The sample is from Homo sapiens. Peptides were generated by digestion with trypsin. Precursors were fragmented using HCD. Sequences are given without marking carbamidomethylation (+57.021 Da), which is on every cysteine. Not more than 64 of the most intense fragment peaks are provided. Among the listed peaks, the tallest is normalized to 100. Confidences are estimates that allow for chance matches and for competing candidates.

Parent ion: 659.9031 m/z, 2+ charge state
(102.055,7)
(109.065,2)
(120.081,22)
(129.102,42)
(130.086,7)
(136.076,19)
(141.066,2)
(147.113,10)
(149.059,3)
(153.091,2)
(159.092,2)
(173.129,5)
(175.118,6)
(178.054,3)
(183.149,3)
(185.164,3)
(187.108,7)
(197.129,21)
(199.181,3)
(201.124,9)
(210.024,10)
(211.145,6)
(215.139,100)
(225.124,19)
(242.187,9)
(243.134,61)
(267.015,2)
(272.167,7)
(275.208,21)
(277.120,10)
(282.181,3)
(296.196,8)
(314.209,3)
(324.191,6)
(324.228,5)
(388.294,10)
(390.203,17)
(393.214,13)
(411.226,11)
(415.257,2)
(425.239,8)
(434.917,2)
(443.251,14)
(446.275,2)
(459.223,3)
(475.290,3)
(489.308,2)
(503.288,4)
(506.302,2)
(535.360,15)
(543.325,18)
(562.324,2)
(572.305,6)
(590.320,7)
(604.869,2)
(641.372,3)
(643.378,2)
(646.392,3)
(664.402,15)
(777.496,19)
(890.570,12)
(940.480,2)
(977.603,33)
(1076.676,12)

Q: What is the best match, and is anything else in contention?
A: ELVSLIEFLKK - 99%

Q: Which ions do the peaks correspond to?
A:
mz,ion
102.055,a1
120.081,Imm-F
129.102,y1-H2O
130.086,y1-NH3
147.113,y1
173.129,int SL-CO
187.108,int VS
201.124,int SL
215.139,a2
225.124,b2-H2O
242.187,int LK
243.134,b2
275.208,y2
277.120,int EF
314.209,a3
324.191,b3-H2O
388.294,y3
390.203,int IEF
411.226,b4-H2O
443.251,int SLIE
489.308,y8 2+
503.288,int LIEF
535.360,y4
646.392,y5-H2O
664.402,y5
777.496,y6
890.570,y7
977.603,y8
1076.676,y9

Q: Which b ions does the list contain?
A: b2.